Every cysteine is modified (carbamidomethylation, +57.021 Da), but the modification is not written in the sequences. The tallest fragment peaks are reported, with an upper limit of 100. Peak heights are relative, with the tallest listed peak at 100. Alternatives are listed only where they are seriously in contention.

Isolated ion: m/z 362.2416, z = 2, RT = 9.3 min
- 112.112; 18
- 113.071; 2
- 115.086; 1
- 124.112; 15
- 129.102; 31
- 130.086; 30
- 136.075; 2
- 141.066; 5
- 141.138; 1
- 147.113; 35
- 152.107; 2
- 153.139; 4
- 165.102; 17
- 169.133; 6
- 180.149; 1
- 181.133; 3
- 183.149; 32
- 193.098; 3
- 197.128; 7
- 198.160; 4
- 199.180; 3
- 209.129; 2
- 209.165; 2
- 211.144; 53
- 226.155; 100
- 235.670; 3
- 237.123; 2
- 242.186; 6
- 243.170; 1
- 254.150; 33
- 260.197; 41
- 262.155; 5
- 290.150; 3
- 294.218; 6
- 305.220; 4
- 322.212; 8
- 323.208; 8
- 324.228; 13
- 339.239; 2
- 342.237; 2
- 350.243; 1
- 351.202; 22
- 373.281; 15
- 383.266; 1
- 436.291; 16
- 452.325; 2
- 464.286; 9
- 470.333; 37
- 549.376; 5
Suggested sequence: GVPPLLK
Estimated probability: 0.85
Lower-ranked matches: anything else, probability 0.15
Modifications: none | Molecular formula: C35H62N8O8 | Precursor mass error: -0.6 ppm | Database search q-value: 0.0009 | Order taken from the database: G1-P3
Assigned peaks:
147.113 y1
260.197 y2
373.281 y3
470.333 y4
235.670 y4²⁺
254.150 b3
351.202 b4
464.286 b5
130.086 y1-NH3
242.186 y2-H2O
243.170 y2-NH3
452.325 y4-H2O
129.102 a2
226.155 a3
323.208 a4
436.291 a5
169.133 internal VP-CO
183.149 internal PL-CO
197.128 internal VP
211.144 internal PL
324.228 internal PLL

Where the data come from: Enzymatic digestion was performed using trypsin. These spectra were measured on Orbitrap Fusion Lumos.